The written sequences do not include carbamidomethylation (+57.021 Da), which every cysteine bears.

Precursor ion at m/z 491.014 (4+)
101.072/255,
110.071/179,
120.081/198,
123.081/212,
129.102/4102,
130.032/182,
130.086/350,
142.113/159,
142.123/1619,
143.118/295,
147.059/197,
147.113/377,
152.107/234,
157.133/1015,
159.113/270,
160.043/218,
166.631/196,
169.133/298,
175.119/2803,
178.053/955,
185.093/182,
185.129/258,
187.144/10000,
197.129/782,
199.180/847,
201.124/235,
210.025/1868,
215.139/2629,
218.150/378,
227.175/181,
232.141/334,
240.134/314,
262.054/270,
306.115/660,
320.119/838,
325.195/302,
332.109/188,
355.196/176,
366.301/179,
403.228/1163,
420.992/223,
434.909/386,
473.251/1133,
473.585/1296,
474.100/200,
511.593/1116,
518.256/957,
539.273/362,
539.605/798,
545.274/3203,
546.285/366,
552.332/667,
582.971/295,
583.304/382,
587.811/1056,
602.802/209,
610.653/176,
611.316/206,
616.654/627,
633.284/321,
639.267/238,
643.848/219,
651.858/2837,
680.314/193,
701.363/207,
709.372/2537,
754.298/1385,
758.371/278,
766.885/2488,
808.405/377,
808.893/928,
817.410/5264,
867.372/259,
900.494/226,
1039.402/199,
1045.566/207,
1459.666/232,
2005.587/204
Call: ITITN(deam)DKGRLSKDDIDR (prob. 0.99)
Molecular formula: C81H141N25O31
Monoisotopic mass: 1960.0225 Da
Backbone bonds with an ion: 11 of 16
Source protein: Heat shock-related 70 kDa protein 2 (HSPA2, P54652)
Protein positions: 504-520
Organism: Homo sapiens
Fragment assignments:
- 175.12: y1
- 403.23: y3
- 518.26: y4
- 633.28: y5
- 587.81: y10(2+)
- 651.86: y11(2+)
- 434.91: y11(3+)
- 709.37: y12(2+)
- 473.25: y12(3+)
- 766.89: y13(2+)
- 511.59: y13(3+)
- 817.41: y14(2+)
- 545.27: y14(3+)
- 582.97: y15(3+)
- 616.65: y16(3+)
- 215.14: b2
- 758.37: y13-NH3(2+)
- 808.41: y14-H2O(2+)
- 808.89: y14-NH3(2+)
- 197.13: b2-H2O
- 187.14: a2
- 201.12: int LS
- 332.11: int TN(deam)D
- 473.59: y12(3+) M+1
- 583.30: y15(3+) M+1

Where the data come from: The specimen is from Homo sapiens. The sample: material: ejaculated spermatozoa. Digested with trypsin. How were the ions fragmented? By HCD.